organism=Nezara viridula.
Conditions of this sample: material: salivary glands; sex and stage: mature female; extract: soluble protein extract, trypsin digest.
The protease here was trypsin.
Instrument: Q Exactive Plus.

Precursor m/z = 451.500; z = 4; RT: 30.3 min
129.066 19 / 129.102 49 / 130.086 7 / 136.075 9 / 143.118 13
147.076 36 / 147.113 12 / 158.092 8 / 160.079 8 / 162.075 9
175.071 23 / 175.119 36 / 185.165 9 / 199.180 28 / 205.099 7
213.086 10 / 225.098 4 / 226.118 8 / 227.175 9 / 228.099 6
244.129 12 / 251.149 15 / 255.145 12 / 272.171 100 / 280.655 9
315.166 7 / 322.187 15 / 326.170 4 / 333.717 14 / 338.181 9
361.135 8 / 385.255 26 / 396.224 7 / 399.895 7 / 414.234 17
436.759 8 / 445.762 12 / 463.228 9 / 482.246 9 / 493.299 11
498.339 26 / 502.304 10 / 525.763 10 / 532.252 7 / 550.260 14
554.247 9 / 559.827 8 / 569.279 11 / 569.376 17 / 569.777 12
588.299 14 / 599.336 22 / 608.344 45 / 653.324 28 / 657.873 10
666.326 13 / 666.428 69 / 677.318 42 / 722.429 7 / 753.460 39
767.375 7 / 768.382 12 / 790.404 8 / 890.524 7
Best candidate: SSADKVPDLHSPALLPR (prob. 99%)
Molecular formula: C79H131N23O25
Calculated monoisotopic mass: 1801.9686 Da
Bond coverage: 13 of 16
Protein: TOG domain-containing protein (NEZAVI_LOCUS11281, A0A9P0HI52)
Species: Nezara viridula
Observed mass: 1801.971 Da
Explained peaks: 175.119 is y1, 272.171 is y2, 385.255 is y3, 498.339 is y4, 569.376 is y5, 666.428 is y6, 333.717 is y6²⁺, 753.460 is y7, 890.524 is y8, 445.762 is y8²⁺, 502.304 is y9²⁺, 608.344 is y11²⁺, 657.873 is y12²⁺, 175.071 is b2, 361.135 is b4, 588.299 is b6, 525.763 is b10²⁺, 569.279 is b11²⁺, 653.324 is b13²⁺, 158.092 is y1-NH3, 255.145 is y2-NH3, 436.759 is y8-H2O²⁺, 493.299 is y9-H2O²⁺, 599.336 is y11-H2O²⁺, 228.099 is b3-H2O, 147.076 is a2, 199.180 is int(LL-CO), 213.086 is int(PD), 225.098 is int(HS), 227.175 is int(LL), 244.129 is int(DK), 251.149 is int(LH), 315.166 is int(ADK), 326.170 is int(PDL), 338.181 is int(LHS), 414.234 is int(ADKV), 463.228 is int(PDLH), 550.260 is int(PDLHS), 569.777 is b11²⁺ isotope